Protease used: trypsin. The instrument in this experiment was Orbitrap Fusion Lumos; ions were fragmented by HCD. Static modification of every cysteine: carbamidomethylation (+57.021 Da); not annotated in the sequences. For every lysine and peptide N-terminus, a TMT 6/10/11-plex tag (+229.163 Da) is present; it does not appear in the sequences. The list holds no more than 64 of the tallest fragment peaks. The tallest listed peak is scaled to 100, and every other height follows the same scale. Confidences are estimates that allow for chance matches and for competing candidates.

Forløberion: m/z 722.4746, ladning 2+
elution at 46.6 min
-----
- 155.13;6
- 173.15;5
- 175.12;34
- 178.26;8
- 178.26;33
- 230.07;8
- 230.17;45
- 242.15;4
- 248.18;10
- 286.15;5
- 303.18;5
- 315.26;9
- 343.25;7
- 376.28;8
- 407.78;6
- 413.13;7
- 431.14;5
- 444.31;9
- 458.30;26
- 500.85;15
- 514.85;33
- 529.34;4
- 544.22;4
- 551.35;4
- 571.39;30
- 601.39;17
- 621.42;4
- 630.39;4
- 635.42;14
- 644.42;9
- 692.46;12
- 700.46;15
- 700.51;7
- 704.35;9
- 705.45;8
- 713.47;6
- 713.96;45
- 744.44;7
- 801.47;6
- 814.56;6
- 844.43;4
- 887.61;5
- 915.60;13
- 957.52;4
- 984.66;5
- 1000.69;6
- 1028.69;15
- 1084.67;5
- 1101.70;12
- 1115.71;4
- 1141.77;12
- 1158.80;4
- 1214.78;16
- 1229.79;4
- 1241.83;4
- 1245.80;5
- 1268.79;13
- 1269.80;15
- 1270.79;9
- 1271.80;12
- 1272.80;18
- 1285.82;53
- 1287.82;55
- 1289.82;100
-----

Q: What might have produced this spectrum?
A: IKNTILQR, secure, 99%

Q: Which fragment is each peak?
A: 175.12 is y1, 303.18 is y2, 529.34 is y4, 630.39 is y5, 744.44 is y6, 1101.70 is y7, 551.35 is y7^2+, 343.25 is b1, 700.51 is b2, 814.56 is b3, 915.60 is b4, 458.30 is b4^2+, 1028.69 is b5, 514.85 is b5^2+, 1141.77 is b6, 571.39 is b6^2+, 635.42 is b7^2+, 286.15 is y2-17, 1084.67 is y7-17, 315.26 is a1, 887.61 is a4, 1000.69 is a5, 713.47 is precursor-18^2+, 713.96 is precursor-17^2+, 230.17 is cleaved tag

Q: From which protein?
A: Trifunctional purine biosynthetic protein adenosine-3 (Gart, G3GT56), residues 250 to 257 (other genes whose proteins hold it: 1).

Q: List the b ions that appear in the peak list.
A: b1, b2, b3, b4, b5, b6 and b7.

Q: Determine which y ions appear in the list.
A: y1, y2, y4, y5, y6 and y7.